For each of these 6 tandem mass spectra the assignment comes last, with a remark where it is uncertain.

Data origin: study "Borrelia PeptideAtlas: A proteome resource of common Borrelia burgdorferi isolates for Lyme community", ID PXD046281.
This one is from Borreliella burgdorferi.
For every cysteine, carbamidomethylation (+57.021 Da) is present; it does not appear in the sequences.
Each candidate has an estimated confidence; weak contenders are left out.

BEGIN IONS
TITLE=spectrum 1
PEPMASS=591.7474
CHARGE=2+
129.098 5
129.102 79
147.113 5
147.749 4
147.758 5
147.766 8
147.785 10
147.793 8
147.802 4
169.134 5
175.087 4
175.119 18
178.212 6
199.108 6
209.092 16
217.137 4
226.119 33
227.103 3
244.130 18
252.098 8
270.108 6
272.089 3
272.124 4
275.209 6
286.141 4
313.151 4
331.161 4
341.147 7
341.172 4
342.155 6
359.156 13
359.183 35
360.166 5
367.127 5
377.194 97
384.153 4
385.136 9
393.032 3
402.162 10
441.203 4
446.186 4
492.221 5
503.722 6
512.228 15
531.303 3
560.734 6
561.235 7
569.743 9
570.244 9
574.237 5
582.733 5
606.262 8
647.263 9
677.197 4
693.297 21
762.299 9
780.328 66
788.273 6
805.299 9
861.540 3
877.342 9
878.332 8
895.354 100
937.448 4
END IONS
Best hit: (+42.01)-DKDSSNDW(+15.99)R as its M+2 isotope - highly likely
Formula: C47H69N15O21; Bond coverage: 8 of 8; Order taken from the database: none
Marked peaks:
ion	m/z
y1+	175.119
internal KD	244.130
b2+	286.141
internal KDS-H2O	313.151
internal KDS	331.161
y2-H2O+	359.183
y2-NH3+	360.166
y2+	377.194
y3+	492.221
y8++	512.228
y4+	606.262
y5+	693.297
y6+	780.328
y7-H2O+	877.342
y7-NH3+	878.332
y7+	895.354

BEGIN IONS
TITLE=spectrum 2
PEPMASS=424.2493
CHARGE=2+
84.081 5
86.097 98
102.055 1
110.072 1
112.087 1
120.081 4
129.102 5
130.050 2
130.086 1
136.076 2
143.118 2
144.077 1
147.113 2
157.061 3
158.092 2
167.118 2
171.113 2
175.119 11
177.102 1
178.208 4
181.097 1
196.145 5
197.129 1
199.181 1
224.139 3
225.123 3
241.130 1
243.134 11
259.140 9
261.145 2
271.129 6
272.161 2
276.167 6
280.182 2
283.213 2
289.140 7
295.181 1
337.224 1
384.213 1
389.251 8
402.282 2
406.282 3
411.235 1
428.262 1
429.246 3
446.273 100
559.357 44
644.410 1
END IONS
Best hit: unassigned

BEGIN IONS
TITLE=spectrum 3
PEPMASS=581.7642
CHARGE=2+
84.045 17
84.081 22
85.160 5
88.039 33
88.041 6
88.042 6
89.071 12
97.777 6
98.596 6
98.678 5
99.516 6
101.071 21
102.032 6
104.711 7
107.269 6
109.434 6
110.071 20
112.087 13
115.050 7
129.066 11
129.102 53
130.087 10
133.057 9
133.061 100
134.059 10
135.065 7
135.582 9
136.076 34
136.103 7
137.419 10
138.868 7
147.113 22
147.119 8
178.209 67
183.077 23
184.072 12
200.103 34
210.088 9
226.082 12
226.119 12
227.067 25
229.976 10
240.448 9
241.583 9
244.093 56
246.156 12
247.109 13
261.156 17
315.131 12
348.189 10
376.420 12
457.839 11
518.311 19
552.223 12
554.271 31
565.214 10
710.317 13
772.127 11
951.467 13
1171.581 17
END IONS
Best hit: KFYN(+0.98)NM(+15.99)SKN - more likely than not; KFYNN(+0.98)M(+15.99)SKN - less likely
Positional isomers that this scan does not fully resolve.
Marked peaks, assuming the first:
ion	m/z
immonium K-NH3	84.081
y1-H2O+	115.050
y1+	133.061
immonium Y	136.076
y2+	261.156
y3+	348.189
b4+	554.271

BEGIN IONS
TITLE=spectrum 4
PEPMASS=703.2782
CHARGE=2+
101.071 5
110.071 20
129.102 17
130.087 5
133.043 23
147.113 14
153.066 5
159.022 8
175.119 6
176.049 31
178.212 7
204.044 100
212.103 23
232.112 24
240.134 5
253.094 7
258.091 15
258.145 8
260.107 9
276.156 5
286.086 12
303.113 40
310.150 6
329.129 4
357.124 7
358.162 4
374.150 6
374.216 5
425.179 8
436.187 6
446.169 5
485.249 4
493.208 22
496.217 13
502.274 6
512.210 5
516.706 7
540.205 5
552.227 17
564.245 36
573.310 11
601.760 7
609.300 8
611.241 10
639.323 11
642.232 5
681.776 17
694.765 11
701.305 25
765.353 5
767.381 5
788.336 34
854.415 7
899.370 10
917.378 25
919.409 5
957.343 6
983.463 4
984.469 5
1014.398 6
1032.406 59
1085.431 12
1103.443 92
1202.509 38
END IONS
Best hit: (+42.01)-CVADESHAGCEK as its M+1 isotope - almost certain
Formula: C54H85N17O23S2; Bond coverage: 11 of 11; Order taken from the database: none
Marked peaks:
ion	m/z
immonium H	110.071
y1-H2O+	129.102
y1-NH3+	130.087
immonium C(cam)	133.043
y1+	147.113
y2-H2O+	258.145
y2+	276.156
internal ESHA	425.179
y3+	436.187
y4+	493.208
y9++	516.706
y10++	552.227
y5+	564.245
y11++	601.760
y6+	701.305
y7+	788.336
y8-H2O+	899.370
y8+	917.378
y9-H2O+	1014.398
y9+	1032.406
y10-H2O+	1085.431
y10+	1103.443
y11+	1202.509

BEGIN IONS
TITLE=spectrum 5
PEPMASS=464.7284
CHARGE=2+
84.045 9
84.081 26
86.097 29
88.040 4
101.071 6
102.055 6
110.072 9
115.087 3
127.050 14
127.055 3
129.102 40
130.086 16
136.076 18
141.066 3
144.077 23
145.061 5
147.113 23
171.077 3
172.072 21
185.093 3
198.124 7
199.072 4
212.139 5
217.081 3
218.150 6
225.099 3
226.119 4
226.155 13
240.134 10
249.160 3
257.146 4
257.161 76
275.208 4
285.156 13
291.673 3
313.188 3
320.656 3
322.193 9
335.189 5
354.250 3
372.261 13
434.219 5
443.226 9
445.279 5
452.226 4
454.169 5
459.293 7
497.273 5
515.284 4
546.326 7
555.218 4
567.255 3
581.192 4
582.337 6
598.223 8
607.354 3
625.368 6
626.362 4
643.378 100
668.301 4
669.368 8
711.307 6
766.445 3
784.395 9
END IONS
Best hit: (+42.01)-TDSHNIAK as its M+1 isotope - highly likely
Formula: C38H62N12O15; Bond coverage: 6 of 7; Order taken from the database: N5-I6
Marked peaks:
ion	m/z
immonium K-NH3	84.081
immonium L/I	86.097
immonium D	88.040
immonium H	110.072
y1-H2O+	129.102
y1-NH3+	130.086
y1+	147.113
y2+	218.150
y5++	291.673
y6++	335.189
y4+	445.279
y5+	582.337
y6+	669.368
y7+	784.395

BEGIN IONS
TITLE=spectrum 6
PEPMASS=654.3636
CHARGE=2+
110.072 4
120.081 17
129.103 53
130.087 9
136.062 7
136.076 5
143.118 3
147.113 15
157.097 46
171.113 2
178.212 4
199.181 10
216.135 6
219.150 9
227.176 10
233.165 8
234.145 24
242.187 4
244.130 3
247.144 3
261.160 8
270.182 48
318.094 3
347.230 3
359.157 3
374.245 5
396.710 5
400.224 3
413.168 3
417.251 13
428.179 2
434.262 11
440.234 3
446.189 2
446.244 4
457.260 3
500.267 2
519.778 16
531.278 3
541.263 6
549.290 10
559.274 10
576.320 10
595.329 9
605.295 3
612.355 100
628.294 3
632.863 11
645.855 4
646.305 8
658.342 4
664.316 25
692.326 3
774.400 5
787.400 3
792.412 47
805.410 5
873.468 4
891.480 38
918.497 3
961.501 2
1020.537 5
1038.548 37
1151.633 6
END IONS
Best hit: (+42.01)-LLFVKDDSLSK as its M+1 isotope - highly likely
Formula: C60H99N13O19; Bond coverage: 10 of 10; Order taken from the database: none
Marked peaks:
ion	m/z
immonium F	120.081
y1-H2O+	129.103
y1-NH3+	130.087
y1+	147.113
y2-H2O+	216.135
internal FV-CO	219.150
internal LF-CO	233.165
y2+	234.145
internal KD	244.130
internal FV	247.144
internal LF	261.160
internal DDS	318.094
y3+	347.230
internal KDD	359.157
y7++	396.710
y4+	434.262
internal KDDS	446.189
y8++	446.244
y9++	519.778
y5-H2O+	531.278
y5+	549.290
y10++	576.320
y6-H2O+	646.305
y6+	664.316
y7-H2O+	774.400
y7+	792.412
b7+	873.468
y8+	891.480
y9-H2O+	1020.537
y9+	1038.548
y10+	1151.633